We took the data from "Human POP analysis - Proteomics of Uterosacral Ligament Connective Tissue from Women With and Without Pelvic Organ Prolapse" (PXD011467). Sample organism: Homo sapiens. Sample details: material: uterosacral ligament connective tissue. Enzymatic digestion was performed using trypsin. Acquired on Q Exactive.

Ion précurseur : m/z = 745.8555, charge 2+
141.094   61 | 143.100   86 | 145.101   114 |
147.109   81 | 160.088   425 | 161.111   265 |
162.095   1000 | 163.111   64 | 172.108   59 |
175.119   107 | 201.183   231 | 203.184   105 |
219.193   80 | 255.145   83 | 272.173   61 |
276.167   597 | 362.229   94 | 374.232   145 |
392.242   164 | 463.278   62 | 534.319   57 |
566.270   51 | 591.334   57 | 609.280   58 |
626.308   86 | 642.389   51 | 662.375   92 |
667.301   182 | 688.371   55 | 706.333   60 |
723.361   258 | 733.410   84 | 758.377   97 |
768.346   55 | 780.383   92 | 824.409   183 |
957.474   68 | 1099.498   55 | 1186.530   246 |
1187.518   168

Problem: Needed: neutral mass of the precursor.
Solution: (m/z − 1.00728) × 2 = 1489.696 Da.

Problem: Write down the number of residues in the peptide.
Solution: Residues: 10.

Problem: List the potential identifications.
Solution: (+304.21)-SC(+57.02)DTPPPC(+57.02)PR, probability 0.99

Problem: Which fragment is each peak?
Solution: 175.119: y(1), 272.173: y(2), 626.308: y(5), 723.361: y(6), 824.409: y(7), 392.242: b(1), 667.301: b(3), 768.346: b(4), 255.145: y(2)-17, 609.280: y(5)-17, 706.333: y(6)-17